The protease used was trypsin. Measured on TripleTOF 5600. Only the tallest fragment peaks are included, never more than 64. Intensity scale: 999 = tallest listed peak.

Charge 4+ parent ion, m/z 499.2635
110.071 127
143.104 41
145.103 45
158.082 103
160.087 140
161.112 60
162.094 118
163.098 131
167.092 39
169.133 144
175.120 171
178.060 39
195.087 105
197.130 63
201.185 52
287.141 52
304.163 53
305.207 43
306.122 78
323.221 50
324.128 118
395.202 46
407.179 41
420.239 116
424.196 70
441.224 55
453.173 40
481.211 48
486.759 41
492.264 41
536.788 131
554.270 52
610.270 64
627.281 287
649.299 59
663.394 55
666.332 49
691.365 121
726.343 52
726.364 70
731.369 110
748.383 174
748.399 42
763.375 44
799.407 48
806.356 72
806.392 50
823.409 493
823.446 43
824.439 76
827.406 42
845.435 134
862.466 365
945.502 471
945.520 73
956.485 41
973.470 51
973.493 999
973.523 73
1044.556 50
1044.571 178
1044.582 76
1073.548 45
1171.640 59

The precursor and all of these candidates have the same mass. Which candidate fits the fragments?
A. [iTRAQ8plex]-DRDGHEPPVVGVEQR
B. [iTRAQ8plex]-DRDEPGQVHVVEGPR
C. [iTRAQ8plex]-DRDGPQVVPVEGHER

Answer C: [iTRAQ8plex]-DRDGPQVVPVEGHER.

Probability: 0.99
Peak annotations:
  110.071 Imm-H
  167.092 internal-GH-CO
  169.133 internal-VP-CO
  175.120 y1
  195.087 internal-GH
  197.130 internal-VP
  304.163 y2
  306.122 internal-EGH-H2O
  324.128 internal-EGH
  420.239 b1
  424.196 y3-NH3
  441.224 y3
  453.173 internal-EGHE
  481.211 y4-NH3
  536.788 b7²⁺
  627.281 y5
  691.365 b3
  726.343 y6
  731.369 b4-NH3
  748.383 b4
  806.392 y7-NH3
  823.409 y7
  845.435 b5
  945.502 a6
  956.485 b6-NH3
  973.493 b6
  1171.640 b8